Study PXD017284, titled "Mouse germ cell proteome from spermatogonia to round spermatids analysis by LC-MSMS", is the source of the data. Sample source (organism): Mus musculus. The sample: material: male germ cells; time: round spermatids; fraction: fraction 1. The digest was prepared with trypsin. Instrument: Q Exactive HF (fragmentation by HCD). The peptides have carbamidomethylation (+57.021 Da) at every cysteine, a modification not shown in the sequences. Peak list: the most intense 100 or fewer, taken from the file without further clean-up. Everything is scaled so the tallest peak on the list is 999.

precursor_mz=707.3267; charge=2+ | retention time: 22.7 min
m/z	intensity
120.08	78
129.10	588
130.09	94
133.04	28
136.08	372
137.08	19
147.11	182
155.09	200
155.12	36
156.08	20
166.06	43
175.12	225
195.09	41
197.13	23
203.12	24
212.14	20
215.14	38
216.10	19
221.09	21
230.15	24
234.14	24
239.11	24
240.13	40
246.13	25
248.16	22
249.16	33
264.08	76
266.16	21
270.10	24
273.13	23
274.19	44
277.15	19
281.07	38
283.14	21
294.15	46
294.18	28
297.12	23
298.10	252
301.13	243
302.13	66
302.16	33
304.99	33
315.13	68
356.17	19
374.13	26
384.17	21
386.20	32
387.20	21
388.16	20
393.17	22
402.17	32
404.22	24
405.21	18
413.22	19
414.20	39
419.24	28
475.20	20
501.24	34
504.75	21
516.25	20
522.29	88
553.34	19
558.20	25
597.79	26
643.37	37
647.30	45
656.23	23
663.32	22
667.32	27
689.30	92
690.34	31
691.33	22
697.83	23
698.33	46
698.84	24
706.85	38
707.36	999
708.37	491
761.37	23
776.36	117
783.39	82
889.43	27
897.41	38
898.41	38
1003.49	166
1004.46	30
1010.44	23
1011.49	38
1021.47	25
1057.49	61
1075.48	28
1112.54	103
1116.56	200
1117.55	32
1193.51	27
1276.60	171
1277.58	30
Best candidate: HCINLENETQR
Match probability: 0.99
Modifications: only the fixed ones; Elemental formula: C56H92N20O21S; Monoisotopic mass: 1412.6467 Da; Matched intensity: 21%; Backbone bonds with an ion: 8 of 10; Order not fixed by the main ion series: N7-E8, T9-Q10
Peak labels: 133.04 (Imm-C(cam)) | 175.12 (y(1)+) | 270.10 (a(2)+) | 298.10 (b(2)+) | 387.20 (y(3)-NH3+) | 388.16 (CIN internal) | 393.17 (b(3)-H2O+) | 404.22 (y(3)+) | 516.25 (y(4)-NH3+) | 647.30 (y(5)+) | 698.33 (p-H2O++) | 698.84 (p-H2O++ isotope) | 776.36 (y(6)+) | 889.43 (y(7)+) | 1003.49 (y(8)+) | 1010.44 (b(8)+) | 1116.56 (y(9)+) | 1276.60 (y(10)+)